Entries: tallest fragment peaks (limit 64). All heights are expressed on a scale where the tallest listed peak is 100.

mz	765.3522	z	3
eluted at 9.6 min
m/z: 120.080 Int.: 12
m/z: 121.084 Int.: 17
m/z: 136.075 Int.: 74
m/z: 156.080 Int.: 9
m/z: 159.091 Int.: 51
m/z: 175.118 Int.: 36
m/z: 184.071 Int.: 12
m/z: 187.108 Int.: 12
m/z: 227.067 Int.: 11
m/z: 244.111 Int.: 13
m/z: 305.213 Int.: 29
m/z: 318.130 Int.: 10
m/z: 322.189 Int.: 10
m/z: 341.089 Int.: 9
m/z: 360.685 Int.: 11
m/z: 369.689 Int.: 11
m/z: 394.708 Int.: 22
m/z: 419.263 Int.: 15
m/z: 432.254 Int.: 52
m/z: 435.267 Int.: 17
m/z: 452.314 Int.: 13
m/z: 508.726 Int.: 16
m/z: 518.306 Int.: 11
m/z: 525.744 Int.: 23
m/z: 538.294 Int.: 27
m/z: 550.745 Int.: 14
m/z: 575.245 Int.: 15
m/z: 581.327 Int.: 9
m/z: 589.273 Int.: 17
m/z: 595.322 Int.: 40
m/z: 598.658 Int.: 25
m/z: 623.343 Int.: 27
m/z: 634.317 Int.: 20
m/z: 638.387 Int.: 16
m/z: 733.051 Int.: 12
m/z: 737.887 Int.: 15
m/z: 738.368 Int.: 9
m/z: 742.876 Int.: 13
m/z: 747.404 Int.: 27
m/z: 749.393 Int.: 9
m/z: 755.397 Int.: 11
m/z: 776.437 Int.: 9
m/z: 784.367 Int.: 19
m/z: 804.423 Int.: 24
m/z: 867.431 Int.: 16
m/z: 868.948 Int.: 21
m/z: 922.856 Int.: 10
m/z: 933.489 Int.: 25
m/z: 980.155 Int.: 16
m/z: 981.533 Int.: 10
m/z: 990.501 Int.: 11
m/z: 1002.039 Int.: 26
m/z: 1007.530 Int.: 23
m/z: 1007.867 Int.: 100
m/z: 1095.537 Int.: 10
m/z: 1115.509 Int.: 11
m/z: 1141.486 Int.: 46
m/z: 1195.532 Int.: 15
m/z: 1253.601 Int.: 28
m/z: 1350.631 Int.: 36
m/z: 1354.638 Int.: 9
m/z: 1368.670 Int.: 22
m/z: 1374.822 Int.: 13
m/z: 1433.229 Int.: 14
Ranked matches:
* [TMTpro]-NGFDQC[Carbamidomethyl]DYGWLSDASVR [secure, 99%]
Chemical formula: C93[13C]7H145N25[15N]2O33S; Monoisotopic mass: 2293.0394 Da; Intensity explained: 33%; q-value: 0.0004; Measured neutral mass: 2293.035 Da; Residues whose order the peaks leave open: G2-F3, Q5-D7, S12-D13, A14-V16
Ions assigned:
y1	175.118
y4	432.254
y6	634.317
y7	747.404
y8	933.489
y9	990.501
b1	419.263
b3	623.343
b4	738.368
b7	1141.486
immonium F	120.080
immonium Y	136.075
immonium W	159.091
whole tag	305.213

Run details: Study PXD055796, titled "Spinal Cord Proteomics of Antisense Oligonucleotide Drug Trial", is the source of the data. Species: Homo sapiens. Urea lysis, LysC/trypsin digestion, HLB desalting, TMT labelling with a pooled internal standard per batch, high-pH reversed-phase offline fractionation, nano C18 180-min gradient, data-dependent HCD MS/MS on Orbitrap Astral. Experimental condition: run type: fraction series; material: spinal cord tissue; extract: high-pH reversed-phase peptide fraction; fraction: 62. Proteins were proteolysed with trypsin. Instrument used: Orbitrap Astral. Fragmentation used: HCD.